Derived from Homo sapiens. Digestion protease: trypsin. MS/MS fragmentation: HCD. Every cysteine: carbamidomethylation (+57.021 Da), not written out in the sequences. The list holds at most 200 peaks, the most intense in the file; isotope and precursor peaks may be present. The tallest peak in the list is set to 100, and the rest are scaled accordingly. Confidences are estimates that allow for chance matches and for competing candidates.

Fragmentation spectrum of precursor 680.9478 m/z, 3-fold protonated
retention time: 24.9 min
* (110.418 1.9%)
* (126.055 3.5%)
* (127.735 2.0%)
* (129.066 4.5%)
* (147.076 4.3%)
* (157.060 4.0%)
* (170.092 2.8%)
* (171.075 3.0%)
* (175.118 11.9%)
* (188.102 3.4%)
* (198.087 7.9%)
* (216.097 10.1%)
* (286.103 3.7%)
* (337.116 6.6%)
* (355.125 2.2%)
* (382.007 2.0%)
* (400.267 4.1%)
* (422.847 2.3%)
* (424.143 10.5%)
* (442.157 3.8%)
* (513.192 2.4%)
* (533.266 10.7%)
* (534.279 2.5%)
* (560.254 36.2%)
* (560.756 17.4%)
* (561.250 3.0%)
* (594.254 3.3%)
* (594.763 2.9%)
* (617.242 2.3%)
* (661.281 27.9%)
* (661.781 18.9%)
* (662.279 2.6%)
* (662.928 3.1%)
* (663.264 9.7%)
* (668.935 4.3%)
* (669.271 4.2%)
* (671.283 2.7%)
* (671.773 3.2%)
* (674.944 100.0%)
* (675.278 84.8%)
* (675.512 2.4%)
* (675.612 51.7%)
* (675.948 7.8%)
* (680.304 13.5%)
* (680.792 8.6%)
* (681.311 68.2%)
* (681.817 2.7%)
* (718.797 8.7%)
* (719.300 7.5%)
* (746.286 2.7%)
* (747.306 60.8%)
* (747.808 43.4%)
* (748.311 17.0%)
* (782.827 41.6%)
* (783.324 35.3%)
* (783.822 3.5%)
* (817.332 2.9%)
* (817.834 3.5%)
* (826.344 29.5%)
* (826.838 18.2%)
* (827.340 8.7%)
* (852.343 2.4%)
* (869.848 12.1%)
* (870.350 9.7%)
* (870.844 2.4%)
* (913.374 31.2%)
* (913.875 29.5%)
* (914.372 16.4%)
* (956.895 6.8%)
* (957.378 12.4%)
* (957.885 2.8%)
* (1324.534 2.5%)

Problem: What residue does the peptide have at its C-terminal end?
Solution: Arginine (R).

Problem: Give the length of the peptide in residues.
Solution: 20 residues.

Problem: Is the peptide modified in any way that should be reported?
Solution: No, nothing to report.

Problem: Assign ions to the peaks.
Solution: 674.94 [parent-H2O^3] | 675.28 [parent-H2O^3 13C] | 747.31 [y14^2] | 675.61 [parent-H2O^3 13C2] | 747.81 [y14^2 13C] | 782.83 [y15^2] | 560.25 [y10^2] | 783.32 [y15^2 13C] | 913.37 [y18^2] | 826.34 [y16^2] | 913.88 [y18^2 13C] | 661.28 [y12^2] | 661.78 [y12^2 13C] | 826.84 [y16^2 13C] | 560.76 [y10^2 13C] | 748.31 [y14^2 13C2] | 914.37 [y18^2 13C2] | 869.85 [y17^2] | 175.12 [y1] | 533.27 [y5] | 216.10 [b2] | 870.35 [y17^2 13C] | 718.80 [y13^2] | 827.34 [y16^2 13C2] | 198.09 [b2-H2O] | 675.95 [parent-H2O^3 13C3] | 719.30 [y13^2 13C] | 956.90 [y19^2] | 129.07 [int AG] | 286.10 [b3-NH3] | 817.83 [y16-NH3^2] | 783.82 [y15^2 13C2] | 188.10 [y3^2] | 817.33 [y16-H2O^2] | 662.28 [y12^2 13C2] | 870.84 [y17^2 13C2]

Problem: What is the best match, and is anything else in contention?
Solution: QSSSSAGDSDGEREDSAAER
Match confidence: 0.99
Other possibilities: n/a